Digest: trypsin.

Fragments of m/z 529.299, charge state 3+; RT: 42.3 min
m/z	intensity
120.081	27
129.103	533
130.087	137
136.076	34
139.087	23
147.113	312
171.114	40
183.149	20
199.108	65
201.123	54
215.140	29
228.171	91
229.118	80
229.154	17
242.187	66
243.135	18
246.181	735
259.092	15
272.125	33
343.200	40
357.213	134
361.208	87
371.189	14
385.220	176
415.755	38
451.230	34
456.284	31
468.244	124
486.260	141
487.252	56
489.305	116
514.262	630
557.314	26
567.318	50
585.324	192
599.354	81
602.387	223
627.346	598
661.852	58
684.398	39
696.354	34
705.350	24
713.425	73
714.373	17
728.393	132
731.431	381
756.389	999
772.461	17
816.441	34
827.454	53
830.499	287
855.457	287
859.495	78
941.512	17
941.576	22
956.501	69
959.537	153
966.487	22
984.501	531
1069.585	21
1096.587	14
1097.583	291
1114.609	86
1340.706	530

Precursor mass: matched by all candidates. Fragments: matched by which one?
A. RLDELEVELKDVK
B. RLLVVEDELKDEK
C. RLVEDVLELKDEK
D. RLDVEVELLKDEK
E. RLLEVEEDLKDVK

Candidate A. Looking at matched b and y ions, we get 17 for A, 1 for B, 1 for C, 2 for D and 8 for E.

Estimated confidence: 99%
Ions assigned: 147.113 y1, 246.181 y2, 361.208 y3, 489.305 y4, 602.387 y5, 731.431 y6, 830.499 y7, 415.755 y7(2+), 959.537 y8, 385.220 b3, 514.262 b4, 627.346 b5, 756.389 b6, 855.457 b7, 984.501 b8, 1097.583 b9, 1340.706 b11, 129.103 y1-H2O, 130.087 y1-NH3, 228.171 y2-H2O, 229.154 y2-NH3, 343.200 y3-H2O, 713.425 y6-H2O, 357.213 y6-H2O(2+), 966.487 b8-H2O, 661.852 b11-H2O(2+), 599.354 a5, 728.393 a6, 956.501 a8, 1069.585 a9, 201.123 int. LD-CO, 215.140 int. EL-CO, 229.118 int. LD, 242.187 int. LK, 243.135 int. EL, 456.284 int. LKDV